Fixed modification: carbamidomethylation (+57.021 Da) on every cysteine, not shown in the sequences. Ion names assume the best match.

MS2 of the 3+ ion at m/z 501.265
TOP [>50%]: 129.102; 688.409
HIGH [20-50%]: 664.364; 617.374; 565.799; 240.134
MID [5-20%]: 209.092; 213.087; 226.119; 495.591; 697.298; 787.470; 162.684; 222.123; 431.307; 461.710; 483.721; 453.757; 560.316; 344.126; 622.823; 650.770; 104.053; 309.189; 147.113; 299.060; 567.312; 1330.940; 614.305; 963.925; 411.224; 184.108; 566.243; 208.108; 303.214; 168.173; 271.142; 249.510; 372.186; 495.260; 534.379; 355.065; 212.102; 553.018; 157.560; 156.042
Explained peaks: 147.113 -> y1 | 303.214 -> y2 | 431.307 -> y3 | 617.374 -> y5 | 309.189 -> y5²⁺ | 688.409 -> y6 | 787.470 -> y7 | 565.799 -> y10²⁺ | 622.823 -> y11²⁺ | 372.186 -> b3 | 129.102 -> y1-H2O | 614.305 -> y11-NH3²⁺ | 240.134 -> b2-H2O | 226.119 -> b4-H2O²⁺ | 697.298 -> b6-H2O | 495.260 -> precursor-H2O³⁺ | 495.591 -> precursor-NH3³⁺ | 184.108 -> int. NP-CO | 212.102 -> int. NP | 213.087 -> int. PD | 344.126 -> int. PDM | 104.053 -> M immonium
Best hit: EKNPDMVAGEKRK - 0.99
Calculated monoisotopic mass: 1500.7719 Da | Share of listed intensity explained: 64% | Bond coverage: 8 of 12 | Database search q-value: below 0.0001 | Protein match: Eukaryotic translation initiation factor 2 subunit 2 (EIF2S2, P20042) | Taxon: Homo sapiens | Observed mass: 1500.773 Da | Stretches of unproven order: E1-K2, P4-M6, G9-E10

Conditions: The specimen is from Homo sapiens. The study examines PRMT5, a symmetric arginine dimethyltransferase, and its interacting nuclear and mitochondrial proteins in human cells, and evaluates arginine methylation of these partners. Digest: trypsin. Instrument: Orbitrap Exploris 240; fragmentation: HCD.